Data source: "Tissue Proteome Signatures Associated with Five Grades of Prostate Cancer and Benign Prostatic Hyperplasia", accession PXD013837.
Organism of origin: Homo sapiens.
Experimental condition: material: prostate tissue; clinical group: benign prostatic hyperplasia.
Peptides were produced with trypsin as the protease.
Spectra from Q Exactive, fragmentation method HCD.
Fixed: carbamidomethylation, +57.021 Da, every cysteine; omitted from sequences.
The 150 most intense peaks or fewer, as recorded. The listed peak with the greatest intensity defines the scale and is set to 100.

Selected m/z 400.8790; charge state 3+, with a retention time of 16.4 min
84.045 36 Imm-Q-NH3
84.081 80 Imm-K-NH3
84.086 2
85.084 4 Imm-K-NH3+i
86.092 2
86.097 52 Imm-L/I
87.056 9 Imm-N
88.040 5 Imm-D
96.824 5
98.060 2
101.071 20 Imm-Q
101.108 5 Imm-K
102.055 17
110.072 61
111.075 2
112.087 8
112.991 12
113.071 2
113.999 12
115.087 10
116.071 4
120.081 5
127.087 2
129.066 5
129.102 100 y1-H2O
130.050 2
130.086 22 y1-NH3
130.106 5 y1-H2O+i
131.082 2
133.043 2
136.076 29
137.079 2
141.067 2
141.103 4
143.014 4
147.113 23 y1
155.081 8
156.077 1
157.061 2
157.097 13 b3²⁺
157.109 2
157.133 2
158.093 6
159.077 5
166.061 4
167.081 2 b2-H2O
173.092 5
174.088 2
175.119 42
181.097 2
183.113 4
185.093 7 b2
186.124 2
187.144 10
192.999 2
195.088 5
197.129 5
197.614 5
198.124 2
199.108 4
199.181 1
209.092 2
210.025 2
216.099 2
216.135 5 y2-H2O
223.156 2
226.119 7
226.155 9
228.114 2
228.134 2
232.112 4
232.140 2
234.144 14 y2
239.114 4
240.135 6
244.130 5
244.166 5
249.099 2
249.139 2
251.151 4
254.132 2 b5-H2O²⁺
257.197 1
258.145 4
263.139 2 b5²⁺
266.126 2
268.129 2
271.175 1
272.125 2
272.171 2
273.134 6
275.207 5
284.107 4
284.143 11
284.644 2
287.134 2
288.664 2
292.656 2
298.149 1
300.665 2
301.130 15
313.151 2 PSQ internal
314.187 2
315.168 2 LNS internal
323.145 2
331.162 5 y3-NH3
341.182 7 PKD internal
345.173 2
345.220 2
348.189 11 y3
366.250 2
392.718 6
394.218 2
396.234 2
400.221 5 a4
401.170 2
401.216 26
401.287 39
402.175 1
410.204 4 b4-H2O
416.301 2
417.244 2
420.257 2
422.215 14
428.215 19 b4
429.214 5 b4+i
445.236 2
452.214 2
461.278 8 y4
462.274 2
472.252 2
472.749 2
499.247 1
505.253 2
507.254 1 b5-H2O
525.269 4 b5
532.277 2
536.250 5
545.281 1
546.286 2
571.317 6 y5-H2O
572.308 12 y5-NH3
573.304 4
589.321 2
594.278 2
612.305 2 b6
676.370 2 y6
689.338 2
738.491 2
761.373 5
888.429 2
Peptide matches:
- SPKDPSQLNSK | 99%
Molecular formula: C50H85N15O19 | Precursor mass error: +0.5 ppm | Bond coverage: 9 of 10 | Protein match: THUMP domain-containing protein 1 (THUMPD1, Q9NXG2) | Location: 270-280 | Taxon: Homo sapiens | Measured neutral mass: 1199.615 Da | Order not fixed by the main ion series: S1-P2